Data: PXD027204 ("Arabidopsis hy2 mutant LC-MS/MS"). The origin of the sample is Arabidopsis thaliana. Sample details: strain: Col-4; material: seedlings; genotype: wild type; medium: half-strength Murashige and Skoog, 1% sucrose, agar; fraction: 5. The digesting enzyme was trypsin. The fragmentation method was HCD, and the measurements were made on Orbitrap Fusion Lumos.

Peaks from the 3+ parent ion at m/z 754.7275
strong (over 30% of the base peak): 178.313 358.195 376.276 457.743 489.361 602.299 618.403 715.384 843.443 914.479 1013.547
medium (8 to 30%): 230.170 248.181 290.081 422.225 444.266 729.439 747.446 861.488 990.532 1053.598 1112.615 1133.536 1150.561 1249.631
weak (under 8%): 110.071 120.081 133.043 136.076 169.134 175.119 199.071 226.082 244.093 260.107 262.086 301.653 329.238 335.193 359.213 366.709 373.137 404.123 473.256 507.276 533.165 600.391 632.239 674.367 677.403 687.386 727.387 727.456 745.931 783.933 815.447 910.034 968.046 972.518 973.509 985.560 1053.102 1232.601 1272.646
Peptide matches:
* [TMT6plex]-ENELQAVVC[Carbamidomethyl]ENEELK[TMT6plex] 99%
Chemical formula: C90[13C]8H162N22[15N]2O34S | Monoisotopic mass: 2261.1615 Da | Precursor error: -0.4 ppm | Intensity explained: 72% | Observed mass: 2261.161 Da | Order not shown by the fragments: none
Labelled peaks: 133.043 Imm-C(cam), 226.082 NE-H2O internal, 230.170 tag ion, 244.093 NE internal, 260.107 VC[Carbamidomethyl] internal, 262.086 C[Carbamidomethyl]E-CO internal, 290.081 C[Carbamidomethyl]E internal, 359.213 b1, 373.137 ENE internal, 376.276 y1, 404.123 C[Carbamidomethyl]EN internal, 473.256 b2, 489.361 y2, 533.165 C[Carbamidomethyl]ENE internal, 600.391 y3-H2O, 602.299 b3, 618.403 y3, 687.386 a4, 715.384 b4, 729.439 y4-H2O, 747.446 y4, 815.447 a5, 843.443 b5, 861.488 y5, 914.479 b6, 972.518 y6-H2O, 973.509 y6-NH3, 990.532 y6, 1013.547 b7, 1112.615 b8, 1133.536 y7-NH3, 1150.561 y7, 1232.601 y8-NH3, 1249.631 y8, 1272.646 b9